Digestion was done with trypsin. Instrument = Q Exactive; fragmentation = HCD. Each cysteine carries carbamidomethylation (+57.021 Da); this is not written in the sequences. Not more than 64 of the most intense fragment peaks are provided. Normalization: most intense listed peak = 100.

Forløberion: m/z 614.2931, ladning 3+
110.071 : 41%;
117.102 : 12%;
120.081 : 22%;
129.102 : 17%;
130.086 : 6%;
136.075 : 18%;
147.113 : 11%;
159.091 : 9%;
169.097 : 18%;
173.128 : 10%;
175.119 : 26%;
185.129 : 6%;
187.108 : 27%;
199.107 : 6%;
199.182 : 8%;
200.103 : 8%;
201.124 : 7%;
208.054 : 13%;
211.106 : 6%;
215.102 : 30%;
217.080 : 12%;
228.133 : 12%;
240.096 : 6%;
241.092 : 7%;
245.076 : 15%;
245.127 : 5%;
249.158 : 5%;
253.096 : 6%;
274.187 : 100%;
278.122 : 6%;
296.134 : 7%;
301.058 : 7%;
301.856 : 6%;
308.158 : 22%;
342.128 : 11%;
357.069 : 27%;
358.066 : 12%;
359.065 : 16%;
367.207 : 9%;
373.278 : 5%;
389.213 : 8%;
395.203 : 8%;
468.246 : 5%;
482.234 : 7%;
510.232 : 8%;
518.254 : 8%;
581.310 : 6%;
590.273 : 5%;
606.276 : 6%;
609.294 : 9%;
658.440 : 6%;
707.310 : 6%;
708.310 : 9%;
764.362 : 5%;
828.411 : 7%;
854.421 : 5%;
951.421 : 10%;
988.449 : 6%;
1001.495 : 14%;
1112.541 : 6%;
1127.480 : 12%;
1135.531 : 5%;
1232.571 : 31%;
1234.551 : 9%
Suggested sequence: VDVSAHPFCGGVPEDVR
Confidence: firm
Other contenders: nothing close
Calculated monoisotopic mass: 1839.8574 Da
Error: +0.0 ppm
Precursor neutral mass: 1839.857 Da
Peak identities:
110.071 → immonium H
120.081 → immonium F
175.119 → y1
187.108 → a2
215.102 → b2
217.080 → int ED-CO
245.076 → int ED
245.127 → int PF
274.187 → y2
278.122 → int SAH-H2O
296.134 → int SAH
308.158 → y5++
342.128 → int PED
389.213 → y3
395.203 → int VSAH
518.254 → y4
609.294 → b6
764.362 → y14++
828.411 → y8
988.449 → y9
1127.480 → b11
1135.531 → y10
1232.571 → y11